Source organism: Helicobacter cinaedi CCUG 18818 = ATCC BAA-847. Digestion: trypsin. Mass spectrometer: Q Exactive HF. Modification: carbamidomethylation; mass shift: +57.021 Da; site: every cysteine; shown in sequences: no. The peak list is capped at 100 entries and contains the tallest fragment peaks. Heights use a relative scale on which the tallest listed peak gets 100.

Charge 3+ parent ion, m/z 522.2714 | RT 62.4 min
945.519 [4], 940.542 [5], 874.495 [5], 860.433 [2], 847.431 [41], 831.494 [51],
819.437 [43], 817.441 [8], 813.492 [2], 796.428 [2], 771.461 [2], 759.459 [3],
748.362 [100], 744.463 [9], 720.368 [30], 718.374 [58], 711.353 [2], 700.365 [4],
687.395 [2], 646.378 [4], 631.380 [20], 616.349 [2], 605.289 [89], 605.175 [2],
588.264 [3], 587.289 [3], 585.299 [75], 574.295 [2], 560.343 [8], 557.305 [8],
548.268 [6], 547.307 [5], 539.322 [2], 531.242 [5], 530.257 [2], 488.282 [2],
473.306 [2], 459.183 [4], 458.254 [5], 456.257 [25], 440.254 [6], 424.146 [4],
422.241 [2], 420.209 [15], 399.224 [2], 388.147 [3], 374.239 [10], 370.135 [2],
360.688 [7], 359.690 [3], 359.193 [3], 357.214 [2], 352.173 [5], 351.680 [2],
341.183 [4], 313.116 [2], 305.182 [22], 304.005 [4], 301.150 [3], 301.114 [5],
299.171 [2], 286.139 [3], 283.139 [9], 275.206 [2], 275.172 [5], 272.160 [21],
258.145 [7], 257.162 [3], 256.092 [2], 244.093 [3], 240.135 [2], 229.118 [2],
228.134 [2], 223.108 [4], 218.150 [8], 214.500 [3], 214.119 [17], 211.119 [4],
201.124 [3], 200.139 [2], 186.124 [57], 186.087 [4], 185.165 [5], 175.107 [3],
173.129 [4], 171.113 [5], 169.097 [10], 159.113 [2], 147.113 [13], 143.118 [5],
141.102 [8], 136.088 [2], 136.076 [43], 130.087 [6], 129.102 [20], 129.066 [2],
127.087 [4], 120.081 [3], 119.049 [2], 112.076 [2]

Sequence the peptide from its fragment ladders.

The 3+ precursor ion, m/z 522.2714, has neutral mass 1563.792 Da.

For the y series, read from the C-terminus and start from water plus a proton (19.018):
y1 147.113: +128.095 = K
y2 218.150: +71.037 = A
y3 305.182: +87.032 = S
y4 420.209: +115.027 = D
y5 548.268: +128.059 = Q
y6 605.289: +57.021 = G
y7 718.374: +113.085 = L/I
y8 817.441: +99.067 = V
What remains between the final y ion and the whole peptide (MH+)? 747.36 = a gap, not read here

The b ladder begins at 1.007 (a proton) and is read from the N-terminus:
b(n) 456.257: +455.250 = a gap, not read here
b(n) 585.299: +129.042 = E
b(n) 748.362: +163.063 = Y
b(n) 847.431: +99.069 = V

Together the steps give (455.250 Da)EYVLGQDSAK, with each open stretch written as its mass. Each L may be isoleucine.

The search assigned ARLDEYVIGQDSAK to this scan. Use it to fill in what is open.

ARLD weighs 455.249, for the gap of 455.250.
Calculated mass 1563.789 Da; observed 1563.792 Da.

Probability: 0.99
Fragment annotation:
ion	m/z
y1-18	129.102
y1-17	130.087
Imm-Y	136.076
y1	147.113
internal GQ	186.087
y2-18	200.139
y2-17	201.124
b2-17	211.119
y2	218.150
internal LD	229.118
internal QD	244.093
internal IGQ	299.171
internal GQD	301.114
y3	305.182
y7^2	359.690
internal GQDS	388.147
y4	420.209
b4	456.257
y5-18	530.257
y5-17	531.242
y5	548.268
a5	557.305
b5	585.299
y6-17	588.264
y6	605.289
y7-18	700.365
y7	718.374
a6	720.368
b6	748.362
y8	817.441
a7	819.437
b7	847.431
Likely also present: VADLVIESAK, 2+, precursor 522.80. Ions: b2 171.113, b3 286.139, b4 399.224, y5 547.307, y6 646.378, y7 759.459, y8 874.495